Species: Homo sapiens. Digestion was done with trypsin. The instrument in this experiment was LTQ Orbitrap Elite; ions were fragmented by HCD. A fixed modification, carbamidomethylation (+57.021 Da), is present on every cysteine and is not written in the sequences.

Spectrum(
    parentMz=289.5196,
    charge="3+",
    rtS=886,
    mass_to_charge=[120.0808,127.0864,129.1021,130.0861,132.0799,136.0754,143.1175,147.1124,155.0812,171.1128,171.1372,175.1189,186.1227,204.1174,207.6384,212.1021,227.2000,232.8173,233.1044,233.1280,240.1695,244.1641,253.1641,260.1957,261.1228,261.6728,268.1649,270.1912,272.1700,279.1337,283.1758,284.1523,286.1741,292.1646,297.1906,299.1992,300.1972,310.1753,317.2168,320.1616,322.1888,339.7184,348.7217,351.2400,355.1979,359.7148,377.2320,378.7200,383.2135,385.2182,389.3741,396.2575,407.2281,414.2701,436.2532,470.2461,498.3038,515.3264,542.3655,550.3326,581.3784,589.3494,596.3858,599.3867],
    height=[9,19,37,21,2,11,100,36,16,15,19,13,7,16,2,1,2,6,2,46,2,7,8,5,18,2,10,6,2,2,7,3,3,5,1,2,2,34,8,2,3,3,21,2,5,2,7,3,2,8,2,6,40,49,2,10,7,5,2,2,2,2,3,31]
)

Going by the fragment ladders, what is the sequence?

With m/z 289.5196 and charge 3+, the precursor has a neutral mass of 865.537 Da.

y series (read from the C-terminus; start 19.018, water plus a proton):
y1 147.1124: +128.0946 = K
y2 260.1957: +113.0833 = L/I
y3 317.2168: +57.0211 = G
y4 414.2701: +97.0533 = P
y5 542.3655: +128.0954 = K
y6 599.3867: +57.0212 = G
What is left from the last y ion to MH+: 267.16 = a gap, left open

b ladder from the N-terminus, baseline proton = 1.007:
b2 171.1128: +170.1055 = possibly A + V, or G + L/I (order not shown)
b3 268.1649: +97.0521 = P
b? 550.3326: +282.1677 = a gap, left open
Subtract the last b ion from the whole peptide (MH+, less water): 298.20 = a gap, left open

What the steps support is [170.1055 Da]PGKPGLK; they leave the rest open. I and L are not distinguished.

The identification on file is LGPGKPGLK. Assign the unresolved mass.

170.1055 Da is LG, whose residues add up to 170.106.
Peptide mass: 865.539 Da (calculated).

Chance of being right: 0.99
Fragment ions: 147.1124 y1 +K, 260.1957 y2 +L, 317.2168 y3 +G, 414.2701 y4 +P, 207.6384 y4(2+), 542.3655 y5 +K, 599.3867 y6 +G, 300.1972 y6(2+), 348.7217 y7(2+) +P, 232.8173 y7(3+), 377.2320 y8(2+) +G, 171.1128 b2 +LG, 268.1649 b3 +P, 550.3326 b6 +GKP, 129.1021 y1-18, 130.0861 y1-17, 396.2575 y4-18, 436.2532 b5-17, 589.3494 b7-18, 143.1175 a2, 240.1695 a3, 127.0864 int GP-28, 155.0812 int GP, 186.1227 int GK, 212.1021 int GPG, 283.1758 int PGK